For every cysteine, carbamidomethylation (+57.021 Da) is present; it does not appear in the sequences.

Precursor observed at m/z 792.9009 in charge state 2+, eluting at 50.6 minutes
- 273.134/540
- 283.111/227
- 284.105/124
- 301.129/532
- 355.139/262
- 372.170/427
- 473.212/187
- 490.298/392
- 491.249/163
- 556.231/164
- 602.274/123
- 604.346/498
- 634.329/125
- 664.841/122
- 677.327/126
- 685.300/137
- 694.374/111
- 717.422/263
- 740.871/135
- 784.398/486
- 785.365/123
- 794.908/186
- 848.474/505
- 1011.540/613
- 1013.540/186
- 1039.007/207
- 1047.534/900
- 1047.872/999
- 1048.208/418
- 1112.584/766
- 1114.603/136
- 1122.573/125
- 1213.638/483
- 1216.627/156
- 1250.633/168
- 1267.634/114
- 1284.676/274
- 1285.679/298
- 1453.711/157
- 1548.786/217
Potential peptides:
- NWATTYMINPFVK (confidence 0.99)
Modifications: none
Chemical formula: C75H109N17O19S
Calculated monoisotopic mass: 1583.7806 Da
Matched intensity: 58%
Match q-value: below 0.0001
Ions assigned:
1112.584	y_9
1011.540	y_8
273.134	a_2
301.129	b_2
848.474	y_7
604.346	y_5
784.398	prec-NH3++
1213.638	y_10
372.170	b_3
490.298	y_4
1285.679	y_11 M+1
1284.676	y_11
717.422	y_6
355.139	b_3-NH3
473.212	b_4
1453.711	y_12-NH3
634.329	y_11-NH3++
284.105	b_2-NH3
1267.634	y_11-NH3

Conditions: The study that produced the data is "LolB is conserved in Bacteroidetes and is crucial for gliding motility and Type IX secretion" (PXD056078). Material from Flavobacterium johnsoniae was analysed. Protease used: trypsin. The spectra were recorded on timsTOF Pro.